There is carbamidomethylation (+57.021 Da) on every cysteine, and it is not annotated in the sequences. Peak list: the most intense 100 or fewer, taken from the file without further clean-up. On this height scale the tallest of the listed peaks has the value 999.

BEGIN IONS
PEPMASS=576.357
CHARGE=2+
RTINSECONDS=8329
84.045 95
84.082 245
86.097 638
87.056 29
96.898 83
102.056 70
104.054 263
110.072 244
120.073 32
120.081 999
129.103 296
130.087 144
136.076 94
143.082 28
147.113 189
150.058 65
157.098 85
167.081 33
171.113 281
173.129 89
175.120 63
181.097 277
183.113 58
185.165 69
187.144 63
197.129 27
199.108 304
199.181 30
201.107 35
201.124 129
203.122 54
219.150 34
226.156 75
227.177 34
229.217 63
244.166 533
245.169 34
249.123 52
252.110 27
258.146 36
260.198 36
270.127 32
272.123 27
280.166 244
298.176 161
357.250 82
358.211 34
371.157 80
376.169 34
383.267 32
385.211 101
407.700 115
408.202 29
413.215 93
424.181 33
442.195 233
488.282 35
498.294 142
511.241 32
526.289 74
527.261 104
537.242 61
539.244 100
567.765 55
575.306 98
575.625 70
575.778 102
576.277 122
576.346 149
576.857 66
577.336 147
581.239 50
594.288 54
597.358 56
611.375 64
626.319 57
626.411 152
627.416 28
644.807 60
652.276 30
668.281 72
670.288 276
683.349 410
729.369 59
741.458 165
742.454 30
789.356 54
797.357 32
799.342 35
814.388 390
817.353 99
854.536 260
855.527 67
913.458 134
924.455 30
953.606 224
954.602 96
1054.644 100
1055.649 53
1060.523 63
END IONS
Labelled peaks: 147.113 -> y1 +K; 244.166 -> y2 +P; 357.250 -> y3 +L; 741.458 -> y7; 854.536 -> y8 +I; 953.606 -> y9 +V; 1054.644 -> y10 +T; 199.108 -> b2 +PT; 298.176 -> b3 +V; 526.289 -> b5 +ID; 129.103 -> y1-H2O; 130.087 -> y1-NH3; 226.156 -> y2-H2O; 181.097 -> b2-H2O; 280.166 -> b3-H2O; 171.113 -> a2; 498.294 -> a5; 272.123 -> internal-DGV; 383.267 -> internal-GVLL; 385.211 -> internal-VIDG; 84.082 -> Imm-K-NH3; 86.097 -> Imm-L/I; 245.169 -> y2 isotope; 742.454 -> y7 isotope; 954.602 -> y9 isotope; 1055.649 -> y10 isotope
ID: PTVIDGVLLPK (75%); PTVLDGVLLPK (20%)
Mass alone cannot separate the I and L versions.

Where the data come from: Sample species: Mus musculus. Sample conditions: material: primary hepatocytes; genotype: liver-specific Cluh knockout. The digestion used trypsin. Precursors were fragmented using HCD; instrument: Q Exactive.